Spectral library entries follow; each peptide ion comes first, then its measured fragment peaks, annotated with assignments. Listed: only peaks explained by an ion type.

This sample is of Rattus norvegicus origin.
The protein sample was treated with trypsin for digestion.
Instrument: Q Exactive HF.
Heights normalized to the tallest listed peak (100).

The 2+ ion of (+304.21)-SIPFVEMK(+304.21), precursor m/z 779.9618
120.081=4(Imm-F) 217.134=3(internal PF-CO) 245.128=5(internal PF) 305.214=15(cleaved tag)
344.196=3(internal PFV) 364.252=6(a1) 392.246=67(b1) 451.320=30(y1)
473.240=8(internal PFVE) 477.336=21(a2) 487.320=14(b2-H2O) 505.331=60(b2)
582.360=22(y2) 602.383=2(b3) 604.280=2(internal PFVEM) 693.392=3(y3-H2O)
711.403=28(y3) 721.460=7(a4) 749.452=17(b4) 770.960=2(precursor-H2O++)
810.472=17(y4) 820.525=5(a5) 848.520=16(b5) 957.538=6(y5)
977.563=19(b6) 1036.583=4(y6-H2O) 1054.593=100(y6) 1108.605=6(b7)
1167.681=9(y7)
Probability correct: 0.99